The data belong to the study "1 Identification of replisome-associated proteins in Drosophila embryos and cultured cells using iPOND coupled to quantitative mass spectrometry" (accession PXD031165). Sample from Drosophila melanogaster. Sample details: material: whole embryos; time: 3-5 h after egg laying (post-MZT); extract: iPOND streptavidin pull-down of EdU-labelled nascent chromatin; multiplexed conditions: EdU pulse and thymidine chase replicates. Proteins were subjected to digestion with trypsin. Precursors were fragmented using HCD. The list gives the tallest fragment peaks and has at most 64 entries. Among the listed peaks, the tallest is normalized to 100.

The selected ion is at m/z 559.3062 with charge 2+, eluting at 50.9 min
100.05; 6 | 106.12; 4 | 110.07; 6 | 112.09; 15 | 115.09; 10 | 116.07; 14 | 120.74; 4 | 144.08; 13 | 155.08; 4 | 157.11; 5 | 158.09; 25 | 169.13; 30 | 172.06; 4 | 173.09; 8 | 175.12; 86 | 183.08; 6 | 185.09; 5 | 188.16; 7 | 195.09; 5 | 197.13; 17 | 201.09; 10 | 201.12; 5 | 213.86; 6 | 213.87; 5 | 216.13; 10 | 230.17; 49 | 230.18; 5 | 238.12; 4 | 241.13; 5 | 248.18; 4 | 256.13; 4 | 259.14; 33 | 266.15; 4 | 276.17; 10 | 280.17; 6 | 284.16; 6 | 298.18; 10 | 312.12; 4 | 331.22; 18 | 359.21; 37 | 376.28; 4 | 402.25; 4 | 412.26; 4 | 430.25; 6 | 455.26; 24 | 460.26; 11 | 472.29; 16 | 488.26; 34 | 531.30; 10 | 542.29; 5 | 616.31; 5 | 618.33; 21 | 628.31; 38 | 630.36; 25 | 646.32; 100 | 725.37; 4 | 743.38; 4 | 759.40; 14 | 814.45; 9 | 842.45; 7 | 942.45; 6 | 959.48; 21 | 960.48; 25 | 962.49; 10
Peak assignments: {"112.09": "R-NH3 immonium", "157.11": "y1-H2O", "158.09": "y1-NH3", "169.13": "int. PV-CO", "173.09": "int. EA-CO", "175.12": "y1", "183.08": "int. EA-H2O", "185.09": "int. SP", "197.13": "int. PV", "201.09": "int. EA", "201.12": "int. VT", "230.17": "intact tag", "238.12": "int. ASP-H2O", "256.13": "int. ASP", "259.14": "y2-NH3", "266.15": "int. SPV-H2O", "276.17": "y2", "280.17": "y5(2+)", "284.16": "int. SPV", "298.18": "int. PVT", "331.22": "a1", "359.21": "b1", "455.26": "y4-NH3", "460.26": "a2", "472.29": "y4", "488.26": "b2", "531.30": "a3", "542.29": "y5-NH3", "618.33": "a4", "628.31": "b4-H2O", "630.36": "y6", "646.32": "b4", "725.37": "b5-H2O", "743.38": "b5", "759.40": "y7", "814.45": "a6", "842.45": "b6"}
Suggested sequence: [+229.1629]-EEASPVTR
How sure: secure, 99%
Other possibilities: none in contention
Mods: a TMT 6/10/11-plex tag on the N-terminus
Theoretical neutral mass: 1116.5978 Da
Precursor error: +0.0 ppm
Explained intensity: 78%
Backbone bonds with an ion: 7 of 7
Taxon: Drosophila melanogaster
Order not fixed by the main ion series: none